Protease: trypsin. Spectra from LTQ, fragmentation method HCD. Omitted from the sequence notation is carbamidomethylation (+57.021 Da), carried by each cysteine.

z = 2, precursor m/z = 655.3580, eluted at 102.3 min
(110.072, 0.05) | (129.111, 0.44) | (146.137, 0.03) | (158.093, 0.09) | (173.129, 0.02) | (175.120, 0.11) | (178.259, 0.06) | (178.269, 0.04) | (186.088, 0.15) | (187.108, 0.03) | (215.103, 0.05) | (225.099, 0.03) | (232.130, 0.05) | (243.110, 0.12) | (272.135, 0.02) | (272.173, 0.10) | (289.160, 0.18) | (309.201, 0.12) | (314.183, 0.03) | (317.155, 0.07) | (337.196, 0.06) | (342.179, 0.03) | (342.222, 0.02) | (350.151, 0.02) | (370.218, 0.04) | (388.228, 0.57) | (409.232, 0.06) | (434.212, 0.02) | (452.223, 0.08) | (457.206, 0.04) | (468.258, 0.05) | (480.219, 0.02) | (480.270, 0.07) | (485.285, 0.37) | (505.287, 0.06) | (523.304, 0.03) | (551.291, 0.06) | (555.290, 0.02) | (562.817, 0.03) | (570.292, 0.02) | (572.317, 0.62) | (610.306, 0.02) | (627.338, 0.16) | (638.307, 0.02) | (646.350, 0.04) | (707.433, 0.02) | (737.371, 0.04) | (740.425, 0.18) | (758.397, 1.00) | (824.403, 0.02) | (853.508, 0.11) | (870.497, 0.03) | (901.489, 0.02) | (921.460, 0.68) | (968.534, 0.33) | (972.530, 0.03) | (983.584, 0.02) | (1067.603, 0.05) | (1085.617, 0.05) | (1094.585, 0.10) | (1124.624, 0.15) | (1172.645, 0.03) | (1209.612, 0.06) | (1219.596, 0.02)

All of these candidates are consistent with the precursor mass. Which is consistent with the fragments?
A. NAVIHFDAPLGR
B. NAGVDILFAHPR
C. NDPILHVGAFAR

Option B.

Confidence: 99%
Peaks accounted for: y1 at 175.120 | y2 at 272.173 | y3 at 409.232 | y4 at 480.270 | y5 at 627.338 | y6 at 740.425 | y7 at 853.508 | y8 at 968.534 | y9 at 1067.603 | y10 at 1124.624 | y10 2+ at 562.817 | b2 at 186.088 | b3 at 243.110 | b4 at 342.179 | b5 at 457.206 | b6 at 570.292 | b9 at 901.489 | y5-NH3 at 610.306 | b3-H2O at 225.099 | a2 at 158.093 | a4 at 314.183 | parent-H2O 2+ at 646.350 | imm H at 110.072